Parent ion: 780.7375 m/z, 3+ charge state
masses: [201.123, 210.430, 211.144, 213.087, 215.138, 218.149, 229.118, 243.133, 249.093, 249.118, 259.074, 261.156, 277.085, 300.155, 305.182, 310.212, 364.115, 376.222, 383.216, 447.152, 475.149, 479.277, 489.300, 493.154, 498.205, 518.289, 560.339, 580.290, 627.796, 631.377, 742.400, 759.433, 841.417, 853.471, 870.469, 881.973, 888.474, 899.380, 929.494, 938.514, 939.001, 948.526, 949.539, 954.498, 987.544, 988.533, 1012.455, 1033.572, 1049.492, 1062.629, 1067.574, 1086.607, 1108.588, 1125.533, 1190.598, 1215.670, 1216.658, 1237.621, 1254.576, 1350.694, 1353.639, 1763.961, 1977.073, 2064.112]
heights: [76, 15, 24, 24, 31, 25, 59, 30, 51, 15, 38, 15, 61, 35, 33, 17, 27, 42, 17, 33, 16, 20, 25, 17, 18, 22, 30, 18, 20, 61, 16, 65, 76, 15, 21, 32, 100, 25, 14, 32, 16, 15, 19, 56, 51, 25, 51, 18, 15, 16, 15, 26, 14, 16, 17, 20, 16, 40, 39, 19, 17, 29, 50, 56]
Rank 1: M(+15.99)ESTLGLEIIEVVEQAAIASAK plus a sodium ion in place of a proton (+21.982 Da), site not determined, probability 0.90
Protein match: D-fructose 1,6-bisphosphatase class 2/sedoheptulose 1,7-bisphosphatase (SYNPCC7002_A1301, B1XLK5)
Fragment annotation: y2-NH3 at 201.123, b2-CH4SO at 213.087, internal-TL at 215.138, y2 at 218.149, internal-EV at 229.118, internal-IE at 243.133, a2 at 249.093, b2-H2O at 259.074, b2 at 277.085, y3 at 305.182, b3 at 364.115, y4 at 376.222, b4-H2O at 447.152, y5 at 489.300, y6 at 560.339, y7 at 631.377, y8-NH3 at 742.400, y8 at 759.433, y16 2+ at 853.471, y9-H2O at 870.469, y17 2+ at 881.973, y9 at 888.474, b8 at 899.380, y18 2+ at 938.514, y10 at 987.544, b9 at 1012.455, y11 at 1086.607, b10 at 1125.533, y12 at 1215.670, b11 at 1254.576, b12 at 1353.639, y19 at 1977.073, y20 at 2064.112

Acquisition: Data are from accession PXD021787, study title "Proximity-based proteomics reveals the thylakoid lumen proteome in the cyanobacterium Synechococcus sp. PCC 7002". Species in the dataset: Synechococcus sp. and Picosynechococcus sp. PCC 7002. Sample details: strain: PCC 7002; material: cells; medium: A+ medium, 37 °C, continuous light; treatment: biotin-phenol 2.5 mM 30 min then H2O2 10 mM 1 min (APEX2 labelling); extract: streptavidin enrichment of biotinylated proteins, on-bead trypsin digest. Digestion: trypsin. Which instrument? Q Exactive HF-X. The peak lists were processed by MaxQuant, which moves fragments of known charge to their 1+ m/z.